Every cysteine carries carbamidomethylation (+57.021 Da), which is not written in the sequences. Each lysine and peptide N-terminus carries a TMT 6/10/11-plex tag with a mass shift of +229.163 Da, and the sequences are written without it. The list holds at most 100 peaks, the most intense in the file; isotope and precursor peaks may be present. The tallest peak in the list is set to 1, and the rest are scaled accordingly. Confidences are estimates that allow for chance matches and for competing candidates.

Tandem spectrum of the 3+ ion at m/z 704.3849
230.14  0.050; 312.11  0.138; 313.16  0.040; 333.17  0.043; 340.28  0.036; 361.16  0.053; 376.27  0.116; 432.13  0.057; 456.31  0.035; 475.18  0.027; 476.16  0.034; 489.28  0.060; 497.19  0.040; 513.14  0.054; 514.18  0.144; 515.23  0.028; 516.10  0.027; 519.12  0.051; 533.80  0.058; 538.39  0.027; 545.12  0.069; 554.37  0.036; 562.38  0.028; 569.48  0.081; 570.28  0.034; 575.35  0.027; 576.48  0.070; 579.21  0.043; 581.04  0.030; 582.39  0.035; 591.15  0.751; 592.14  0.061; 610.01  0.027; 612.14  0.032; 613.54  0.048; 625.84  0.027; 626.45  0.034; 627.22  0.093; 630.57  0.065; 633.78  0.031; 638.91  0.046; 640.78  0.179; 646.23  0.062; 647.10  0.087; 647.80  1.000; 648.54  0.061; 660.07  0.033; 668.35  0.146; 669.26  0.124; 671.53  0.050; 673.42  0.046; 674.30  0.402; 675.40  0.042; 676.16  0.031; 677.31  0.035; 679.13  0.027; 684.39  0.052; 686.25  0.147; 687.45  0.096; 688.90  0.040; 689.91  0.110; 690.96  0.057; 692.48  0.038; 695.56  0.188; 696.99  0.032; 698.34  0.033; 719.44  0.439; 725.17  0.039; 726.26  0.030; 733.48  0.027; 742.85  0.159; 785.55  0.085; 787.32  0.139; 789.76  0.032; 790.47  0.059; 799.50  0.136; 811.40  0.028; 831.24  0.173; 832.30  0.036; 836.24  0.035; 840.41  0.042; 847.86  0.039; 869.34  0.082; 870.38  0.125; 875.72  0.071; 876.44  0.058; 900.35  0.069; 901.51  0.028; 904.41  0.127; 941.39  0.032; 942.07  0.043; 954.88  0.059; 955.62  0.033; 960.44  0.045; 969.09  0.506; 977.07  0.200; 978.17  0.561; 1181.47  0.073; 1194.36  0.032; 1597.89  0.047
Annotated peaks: y4 514.18; y5 +I 627.22; y6 +G 684.39; y12^2 719.44; y14^2 +LE 840.41; b1 +M 361.16; b2 +A 432.13; b4 +LE 674.30; b5 +L 787.32; b6 +L 900.35; b9^2 +TQE[Cation:Na] 640.78; b11^2 +FG 742.85; b12^2 +I 799.50; b13^2 +P 847.86; b14^2 +I 904.41; b15^2 +E 969.09; y4-17 497.19; a1 333.17; y7 or y14-18^2 831.24; y4+i 515.23; b4+i 675.40; b6+i 901.51
Ranked matches:
1. MALELLTQEFGIPIER and a sodium ion in place of a proton (+21.982 Da), position not fixed by the fragments - very likely, 90%
Protein: Alanine--tRNA ligase, cytoplasmic (AARS1, P49588) | Protein positions: 117-132 | Organism: Homo sapiens

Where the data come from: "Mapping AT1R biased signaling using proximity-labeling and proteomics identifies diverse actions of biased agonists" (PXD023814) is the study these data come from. Sample origin: Homo sapiens. Experimental condition: material: cells (streptavidin-enriched proximity-labeled proteins); genotype: doxycycline-inducible AT1R-APEX overexpression; extract: biotin-streptavidin enrichment; method: TMT multiplexed labeling, Orbitrap. The sample was digested using trypsin. The fragmentation method was CID. Fragment m/z values are accurate only to about 0.5.